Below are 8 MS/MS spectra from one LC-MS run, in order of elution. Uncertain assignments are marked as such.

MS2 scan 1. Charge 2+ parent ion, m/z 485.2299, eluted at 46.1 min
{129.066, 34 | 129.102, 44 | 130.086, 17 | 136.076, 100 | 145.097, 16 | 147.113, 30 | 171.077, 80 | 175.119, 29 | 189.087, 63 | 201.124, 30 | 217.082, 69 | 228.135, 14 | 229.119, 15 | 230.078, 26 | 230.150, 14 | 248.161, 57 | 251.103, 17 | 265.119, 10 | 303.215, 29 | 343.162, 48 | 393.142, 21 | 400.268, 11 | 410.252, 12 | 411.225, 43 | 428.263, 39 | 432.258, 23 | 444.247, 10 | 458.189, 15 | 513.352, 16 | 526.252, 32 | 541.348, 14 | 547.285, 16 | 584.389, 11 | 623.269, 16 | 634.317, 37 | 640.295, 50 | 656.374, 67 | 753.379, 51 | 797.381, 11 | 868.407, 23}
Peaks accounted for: 147.113 -> y1 +K; 248.161 -> y2 +T; 411.225 -> y3 +Y; 526.252 -> y4 +D; 640.295 -> y5 +N; 753.379 -> y6 +L; 868.407 -> y7 +D; 217.082 -> b2 +TD; 129.102 -> y1-H2O; 130.086 -> y1-NH3; 230.150 -> y2-H2O; 623.269 -> y5-NH3; 189.087 -> a2; 201.124 -> internal-DL-CO; 228.135 -> internal-LN; 229.119 -> internal-DL; 230.078 -> internal-ND; 265.119 -> internal-YT; 343.162 -> internal-DLN; 393.142 -> internal-NDY; 458.189 -> internal-DLND; 136.076 -> imm(Y)
Call: TDLNDYTK - very strong, 98%
Elemental formula: C41H64N10O17; Mass error: +0.2 ppm; Explained intensity: 63%; Protein match: Hep/Hag repeat protein (HMPREF0397_0351, D5RAW6); Residues: 314-321; Observed mass: 968.445 Da; Order taken from the database: none
Likely co-fragmented peptide: RLASLDYSDEKR, charge 3, m/z 484.92; its peaks: 175.119 -> y1; 303.215 -> y2; 428.263 -> b4; 432.258 -> y3; 541.348 -> b5; 547.285 -> y4; 634.317 -> y5; 656.374 -> b6; 797.381 -> y6

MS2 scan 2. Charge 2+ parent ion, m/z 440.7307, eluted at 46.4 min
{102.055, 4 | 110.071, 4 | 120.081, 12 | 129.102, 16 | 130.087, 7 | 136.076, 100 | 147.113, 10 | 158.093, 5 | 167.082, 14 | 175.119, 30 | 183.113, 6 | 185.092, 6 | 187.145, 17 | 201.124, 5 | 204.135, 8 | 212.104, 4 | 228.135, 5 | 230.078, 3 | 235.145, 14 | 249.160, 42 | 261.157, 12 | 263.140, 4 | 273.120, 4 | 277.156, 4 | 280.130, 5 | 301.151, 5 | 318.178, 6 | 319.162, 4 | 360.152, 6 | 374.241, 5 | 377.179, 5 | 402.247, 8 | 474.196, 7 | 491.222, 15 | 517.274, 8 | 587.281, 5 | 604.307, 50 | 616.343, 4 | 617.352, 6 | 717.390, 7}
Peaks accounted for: 175.119 -> y1 +R; 377.179 -> y3 +SD; 491.222 -> y4 +N; 604.307 -> y5 +L; 717.390 -> y6 +I; 277.156 -> b2 +YI; 158.093 -> y1-NH3; 273.120 -> y2-NH3; 360.152 -> y3-NH3; 474.196 -> y4-NH3; 587.281 -> y5-NH3; 249.160 -> a2; 228.135 -> internal-LN; 136.076 -> imm(Y)
Call: YILNSDR - very strong, 99%
Elemental formula: C38H61N11O13; Mass error: +2.1 ppm; Explained intensity: 59%; Protein match: Cytidylyltransferase (spsF, D5RFG0); Residues: 318-324; Observed mass: 879.447 Da; Order taken from the database: S5-D6

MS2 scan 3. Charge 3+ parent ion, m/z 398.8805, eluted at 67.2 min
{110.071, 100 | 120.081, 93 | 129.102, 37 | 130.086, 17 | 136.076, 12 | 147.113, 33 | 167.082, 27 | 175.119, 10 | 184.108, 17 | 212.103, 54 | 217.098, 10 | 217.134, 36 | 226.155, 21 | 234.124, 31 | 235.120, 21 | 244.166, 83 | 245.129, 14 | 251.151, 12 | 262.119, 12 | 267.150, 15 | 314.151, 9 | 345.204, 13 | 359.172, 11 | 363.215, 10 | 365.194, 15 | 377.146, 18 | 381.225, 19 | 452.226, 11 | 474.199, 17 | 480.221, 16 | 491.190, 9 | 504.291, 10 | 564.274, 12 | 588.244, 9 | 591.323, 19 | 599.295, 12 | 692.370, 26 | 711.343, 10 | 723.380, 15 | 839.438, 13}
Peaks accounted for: 147.113 -> y1 +K; 244.166 -> y2 +P; 381.225 -> y3 +H; 723.380 -> y6 +DNL; 129.102 -> y1-H2O; 130.086 -> y1-NH3; 226.155 -> y2-H2O; 363.215 -> y3-H2O; 591.323 -> y5-NH3; 184.108 -> internal-PN-CO; 212.103 -> internal-PN; 234.124 -> internal-NF-CO; 235.120 -> internal-HP; 251.151 -> internal-LH; 262.119 -> internal-NF; 359.172 -> internal-PNF; 365.194 -> internal-NLH; 377.146 -> internal-NFD; 474.199 -> internal-PNFD; 480.221 -> internal-DNLH; 491.190 -> internal-NFDN; 588.244 -> internal-PNFDN; 110.071 -> imm(H); 120.081 -> imm(F)
Call: IPNFDNLHPK - weak, 45%; alternatively IPNFDNIHPK - weak, 45%
Mass alone cannot separate the I and L versions.
Observed mass: 1193.620 Da

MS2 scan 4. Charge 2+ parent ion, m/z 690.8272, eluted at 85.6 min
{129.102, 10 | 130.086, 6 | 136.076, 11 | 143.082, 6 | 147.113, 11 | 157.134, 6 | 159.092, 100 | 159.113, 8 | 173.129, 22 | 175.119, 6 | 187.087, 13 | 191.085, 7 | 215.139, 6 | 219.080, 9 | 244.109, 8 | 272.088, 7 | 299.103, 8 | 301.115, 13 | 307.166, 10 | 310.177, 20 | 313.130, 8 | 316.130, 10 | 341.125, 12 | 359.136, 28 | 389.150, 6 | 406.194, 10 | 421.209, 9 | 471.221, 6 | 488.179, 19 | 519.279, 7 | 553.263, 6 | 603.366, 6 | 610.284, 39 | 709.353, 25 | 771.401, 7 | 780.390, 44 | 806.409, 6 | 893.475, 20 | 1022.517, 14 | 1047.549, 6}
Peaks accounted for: 147.113 -> y1 +K; 129.102 -> y1-H2O; 130.086 -> y1-NH3; 272.088 -> b3-H2O
Call: DSSMNVC[Carbamidomethyl]IDLVK - weak, 60%
Observed mass: 1379.640 Da

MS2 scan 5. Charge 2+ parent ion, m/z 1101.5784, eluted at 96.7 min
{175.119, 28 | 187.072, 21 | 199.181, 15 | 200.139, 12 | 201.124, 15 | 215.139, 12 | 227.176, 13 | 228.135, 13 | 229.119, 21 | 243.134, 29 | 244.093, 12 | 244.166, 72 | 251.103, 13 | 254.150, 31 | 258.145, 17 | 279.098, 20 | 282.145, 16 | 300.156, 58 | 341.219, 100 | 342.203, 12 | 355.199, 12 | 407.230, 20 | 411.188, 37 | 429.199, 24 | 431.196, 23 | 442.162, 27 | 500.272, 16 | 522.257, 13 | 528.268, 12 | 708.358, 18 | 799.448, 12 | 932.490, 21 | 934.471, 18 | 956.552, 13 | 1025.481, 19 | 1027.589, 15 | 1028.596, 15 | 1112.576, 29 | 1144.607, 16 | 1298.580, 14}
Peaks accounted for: 244.166 -> y2 +PK; 341.219 -> y3 +P; 934.471 -> y8; 1144.607 -> y10 +PI; 300.156 -> b3 +IAD; 431.196 -> b4 +M; 282.145 -> b3-H2O; 258.145 -> internal-SGI
Call: IADMIESGIKPIPEGFYPPK - strong, 90%
Elemental formula: C103H160N22O29S; Mass error: -0.9 ppm; Explained intensity: 36%; Protein match: DNA polymerase III PolC-type (polC, D5RFY0); Residues: 813-832; Observed mass: 2201.142 Da; Order taken from the database: I1-D3, I5-K10, P11-I12, P13-Y17, P19-K20

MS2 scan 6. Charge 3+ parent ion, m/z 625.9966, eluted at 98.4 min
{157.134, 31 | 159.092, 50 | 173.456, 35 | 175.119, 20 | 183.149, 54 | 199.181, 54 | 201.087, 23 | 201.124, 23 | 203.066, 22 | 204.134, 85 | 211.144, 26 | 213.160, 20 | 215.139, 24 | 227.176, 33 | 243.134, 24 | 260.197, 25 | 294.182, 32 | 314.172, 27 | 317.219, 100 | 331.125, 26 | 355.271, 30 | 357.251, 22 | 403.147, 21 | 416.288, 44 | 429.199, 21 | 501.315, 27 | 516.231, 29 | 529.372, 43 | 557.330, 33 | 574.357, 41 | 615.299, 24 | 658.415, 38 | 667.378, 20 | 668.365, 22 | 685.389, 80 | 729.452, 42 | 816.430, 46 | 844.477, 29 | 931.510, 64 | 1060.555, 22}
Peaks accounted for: 204.134 -> y2 +GK; 317.219 -> y3 +L; 416.288 -> y4 +V; 529.372 -> y5 +L; 658.415 -> y6 +E; 729.452 -> y7 +A; 844.477 -> y8 +D; 931.510 -> y9 +S; 1060.555 -> y10 +E; 355.271 -> b3 +KLL; 557.330 -> b5 +SD; 685.389 -> b6 +Q; 816.430 -> b7 +M; 667.378 -> b6-H2O; 668.365 -> b6-NH3; 199.181 -> internal-LL-CO; 201.087 -> internal-AE; 201.124 -> internal-LS; 203.066 -> internal-SD; 213.160 -> internal-LV; 215.139 -> internal-EL-CO; 227.176 -> internal-LL; 243.134 -> internal-EL; 314.172 -> internal-AEL; 331.125 -> internal-SDQ; 403.147 -> internal-ESDA; 429.199 -> internal-DAEL
Call: KLLSDQMESDAELVLGK - very strong, 99%
Elemental formula: C80H138N20O29S; Mass error: +1.1 ppm; Explained intensity: 71%; Protein match: S1 RNA binding domain protein (HMPREF0397_0177, D5RAE2); Residues: 211-227; Observed mass: 1874.968 Da; Order taken from the database: K1-L3, S4-D5, G16-K17

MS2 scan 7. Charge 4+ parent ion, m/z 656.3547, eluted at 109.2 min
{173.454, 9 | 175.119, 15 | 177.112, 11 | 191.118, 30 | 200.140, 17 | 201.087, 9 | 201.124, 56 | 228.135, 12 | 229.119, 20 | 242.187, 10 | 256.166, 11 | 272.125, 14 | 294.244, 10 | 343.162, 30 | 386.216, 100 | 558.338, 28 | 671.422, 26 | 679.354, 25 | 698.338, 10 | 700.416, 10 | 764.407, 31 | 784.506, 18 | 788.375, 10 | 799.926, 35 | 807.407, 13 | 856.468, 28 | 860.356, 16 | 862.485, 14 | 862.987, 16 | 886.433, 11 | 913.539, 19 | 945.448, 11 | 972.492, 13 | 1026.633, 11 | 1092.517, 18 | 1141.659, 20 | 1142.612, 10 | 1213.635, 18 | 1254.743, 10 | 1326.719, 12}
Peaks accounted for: 175.119 -> y1 +R; 386.216 -> y3 +PN; 679.354 -> y11^2+; 764.407 -> y13^2+ +GI; 799.926 -> y14^2+ +A; 856.468 -> y15^2+ +L; 229.119 -> b2 +DL; 343.162 -> b3 +N; 972.492 -> y8-H2O; 201.124 -> a2; 200.140 -> internal-LN-CO; 201.087 -> internal-AE; 228.135 -> internal-LN; 256.166 -> internal-AAL; 272.125 -> internal-AEA
Call: DLNIAEAALLAGIPNRPTKYDPNR - strong, 90%
Elemental formula: C115H188N34O36; Mass error: -1.1 ppm; Explained intensity: 53%; Protein match: Penicillin-binding protein, 1A family (HMPREF0397_2079, D5RFU4); Residues: 192-215; Observed mass: 2621.390 Da; Order taken from the database: D1-L2, I4-L9, G12-I13, P14-D21, P22-N23

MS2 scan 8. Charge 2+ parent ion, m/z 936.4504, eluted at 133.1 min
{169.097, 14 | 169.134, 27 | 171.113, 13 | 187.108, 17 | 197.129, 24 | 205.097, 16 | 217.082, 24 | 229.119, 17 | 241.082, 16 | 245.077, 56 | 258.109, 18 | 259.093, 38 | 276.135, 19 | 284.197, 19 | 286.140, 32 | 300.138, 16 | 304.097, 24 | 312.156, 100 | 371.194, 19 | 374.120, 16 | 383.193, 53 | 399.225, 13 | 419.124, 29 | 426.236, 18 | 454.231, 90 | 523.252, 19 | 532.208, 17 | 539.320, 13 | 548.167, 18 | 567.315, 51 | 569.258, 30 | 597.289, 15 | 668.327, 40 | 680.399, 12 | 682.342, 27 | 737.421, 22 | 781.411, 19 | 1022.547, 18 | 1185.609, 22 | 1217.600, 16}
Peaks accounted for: 312.156 -> b3 +DVP; 597.289 -> b6 +VDA; 668.327 -> b7 +A; 781.411 -> b8 +I; 259.093 -> y2-H2O; 374.120 -> y3-H2O; 187.108 -> a2; 258.109 -> internal-DAA; 284.197 -> internal-IIG; 286.140 -> internal-VDA; 304.097 -> internal-DGM; 371.194 -> internal-DAAI; 383.193 -> internal-PVDA; 399.225 -> internal-GIID; 419.124 -> internal-DGMD; 454.231 -> internal-PVDAA; 567.315 -> internal-PVDAAI
Call: DVPVDAAIIGIIDGMDEE - weak, 60%
Observed mass: 1870.886 Da

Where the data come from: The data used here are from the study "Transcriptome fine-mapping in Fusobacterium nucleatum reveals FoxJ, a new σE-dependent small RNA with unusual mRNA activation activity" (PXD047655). The sample under study is from Fusobacterium nucleatum subsp. nucleatum ATCC 23726. The sample: strain: ATCC 23726; material: cells; genome: NZ_CP028109.1. The enzyme used for digestion was trypsin. Instrument used: Orbitrap Fusion. Fragmentation used: HCD.